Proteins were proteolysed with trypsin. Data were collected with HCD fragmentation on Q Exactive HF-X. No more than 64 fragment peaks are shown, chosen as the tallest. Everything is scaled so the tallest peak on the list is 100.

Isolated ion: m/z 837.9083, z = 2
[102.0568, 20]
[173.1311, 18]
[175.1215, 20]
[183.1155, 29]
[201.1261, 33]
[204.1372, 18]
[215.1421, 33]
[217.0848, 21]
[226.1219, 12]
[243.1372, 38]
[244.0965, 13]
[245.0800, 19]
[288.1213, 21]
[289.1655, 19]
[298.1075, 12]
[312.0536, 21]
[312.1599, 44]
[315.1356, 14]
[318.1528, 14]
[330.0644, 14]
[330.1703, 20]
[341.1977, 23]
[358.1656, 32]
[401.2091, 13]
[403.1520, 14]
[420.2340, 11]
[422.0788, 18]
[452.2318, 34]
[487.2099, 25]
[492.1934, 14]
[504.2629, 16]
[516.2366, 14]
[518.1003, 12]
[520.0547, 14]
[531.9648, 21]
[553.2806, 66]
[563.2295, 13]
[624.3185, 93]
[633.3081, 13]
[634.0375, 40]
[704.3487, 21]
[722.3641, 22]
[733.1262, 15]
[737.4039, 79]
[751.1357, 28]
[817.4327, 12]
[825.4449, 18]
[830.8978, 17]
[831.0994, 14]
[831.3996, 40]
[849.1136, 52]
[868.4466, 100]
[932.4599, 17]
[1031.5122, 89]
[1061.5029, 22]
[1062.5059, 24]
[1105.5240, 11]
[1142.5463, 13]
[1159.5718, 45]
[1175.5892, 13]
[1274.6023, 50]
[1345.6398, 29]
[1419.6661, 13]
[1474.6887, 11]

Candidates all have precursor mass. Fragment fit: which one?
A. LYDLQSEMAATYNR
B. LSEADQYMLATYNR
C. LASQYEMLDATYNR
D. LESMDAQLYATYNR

Option B. For the b and y ions, the match counts are 5 for A, 16 for B, 5 for C and 8 for D.

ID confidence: 99%
Identified fragments:
102.06: E immonium
173.13: a(2)
175.12: y(1)
183.12: b(2)-H2O
201.13: b(2)
217.08: internal-SE
244.10: internal-DQ
288.12: internal-SEA
289.17: y(2)
312.16: b(3)-H2O
315.14: internal-ADQ
330.17: b(3)
401.21: b(4)
403.15: internal-SEAD
452.23: y(3)
516.24: b(5)
553.28: y(4)
624.32: y(5)
737.40: y(6)
868.45: y(7)
1031.51: y(8)
1142.55: y(9)-NH3
1159.57: y(9)
1274.60: y(10)
1345.64: y(11)
1474.69: y(12)